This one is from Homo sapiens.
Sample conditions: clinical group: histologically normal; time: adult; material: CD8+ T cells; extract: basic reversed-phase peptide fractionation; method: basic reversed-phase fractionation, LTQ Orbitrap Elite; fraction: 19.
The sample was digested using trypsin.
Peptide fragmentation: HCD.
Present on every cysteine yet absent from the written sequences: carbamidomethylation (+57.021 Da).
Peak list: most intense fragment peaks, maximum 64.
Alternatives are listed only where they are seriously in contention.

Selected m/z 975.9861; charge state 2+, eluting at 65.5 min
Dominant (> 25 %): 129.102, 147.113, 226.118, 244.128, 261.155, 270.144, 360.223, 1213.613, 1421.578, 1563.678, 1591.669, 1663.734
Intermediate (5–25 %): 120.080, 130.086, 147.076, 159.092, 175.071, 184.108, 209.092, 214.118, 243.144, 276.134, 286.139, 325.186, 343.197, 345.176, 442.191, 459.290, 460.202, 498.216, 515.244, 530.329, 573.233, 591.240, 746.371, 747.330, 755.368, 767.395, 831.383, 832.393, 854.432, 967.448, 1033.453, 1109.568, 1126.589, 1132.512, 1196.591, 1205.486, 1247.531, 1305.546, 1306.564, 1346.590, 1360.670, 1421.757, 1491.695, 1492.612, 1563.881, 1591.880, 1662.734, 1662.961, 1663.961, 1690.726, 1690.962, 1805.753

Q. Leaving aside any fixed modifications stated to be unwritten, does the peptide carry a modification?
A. No, there is none to report.

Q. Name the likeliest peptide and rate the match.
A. SSLGDMFSPIRDDAVVNK - 0.99

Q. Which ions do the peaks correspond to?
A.
  120.080 imm F
  129.102 y1-H2O
  130.086 y1-NH3
  147.076 a2
  147.113 y1
  175.071 b2
  243.144 y2-H2O
  244.128 y2-NH3
  261.155 y2
  270.144 b3-H2O
  286.139 int. LGD
  343.197 y3-NH3
  345.176 b4
  360.223 y3
  442.191 b5-H2O
  459.290 y4
  460.202 b5
  530.329 y5
  573.233 b6-H2O
  591.240 b6

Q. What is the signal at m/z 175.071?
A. The ion observed at m/z 175.071 is b2. It represents the first 2 residues (SS), charge 1+.